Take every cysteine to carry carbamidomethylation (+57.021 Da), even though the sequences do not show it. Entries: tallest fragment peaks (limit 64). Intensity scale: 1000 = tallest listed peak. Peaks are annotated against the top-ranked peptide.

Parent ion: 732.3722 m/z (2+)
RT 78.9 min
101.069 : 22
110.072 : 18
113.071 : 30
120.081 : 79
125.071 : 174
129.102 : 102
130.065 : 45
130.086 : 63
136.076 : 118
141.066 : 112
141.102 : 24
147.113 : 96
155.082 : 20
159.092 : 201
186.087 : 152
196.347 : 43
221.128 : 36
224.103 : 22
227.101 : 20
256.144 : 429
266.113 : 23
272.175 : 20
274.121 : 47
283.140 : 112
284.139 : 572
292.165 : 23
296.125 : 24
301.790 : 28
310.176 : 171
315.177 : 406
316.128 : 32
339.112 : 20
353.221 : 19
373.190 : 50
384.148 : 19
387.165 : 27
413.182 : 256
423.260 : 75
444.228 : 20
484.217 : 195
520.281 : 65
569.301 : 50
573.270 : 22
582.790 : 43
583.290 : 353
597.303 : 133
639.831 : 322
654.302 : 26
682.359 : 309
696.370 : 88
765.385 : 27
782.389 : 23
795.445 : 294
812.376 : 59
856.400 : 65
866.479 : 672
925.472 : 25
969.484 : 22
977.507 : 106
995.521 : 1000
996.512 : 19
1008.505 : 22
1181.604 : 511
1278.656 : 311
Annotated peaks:
995.521  y8
866.479  y7
284.139  int. PW
1181.604  y9
256.144  int. PW-CO
583.290  y4
639.831  y10^2+
1278.656  y10
682.359  y5
795.445  y6
413.182  int. PWE
159.092  imm(W)
484.217  int. APWE
310.176  y2
186.087  b2
597.303  int. PWEAL
136.076  imm(Y)
283.140  b3
977.507  y8-H2O
129.102  y1-H2O
147.113  y1
696.370  int. PWEALV
423.260  y3
130.086  y1-NH3
373.190  int. LVC
274.121  int. CI
582.790  y9-NH3^2+
316.128  int. WE
387.165  int. WEA
782.389  b7
292.165  y2-H2O
266.113  b3-NH3
444.228  int. ALVC
ID: NAPWEALVCIYK, very strong, 99%
Formula: C68H102N16O18S
Monoisotopic mass: 1462.7279 Da
Matched intensity: 81%
Backbone bonds with an ion: 10 of 11
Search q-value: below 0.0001
Protein: non-specific serine/threonine protein kinase (SMACR_03134, A0A8S9A0L4)
Taxon: Sordaria macrospora
Observed mass: 1462.730 Da

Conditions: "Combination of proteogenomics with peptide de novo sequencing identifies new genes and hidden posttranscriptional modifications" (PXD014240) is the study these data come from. Sample: Sordaria macrospora. Experimental condition: strain: R19027 (wild type); genotype: wild type; genome: PRJNA391581; material: mycelium; time: 7 days; medium: BMM liquid medium; method: trypsin digestion, pH 8. The digestion used trypsin.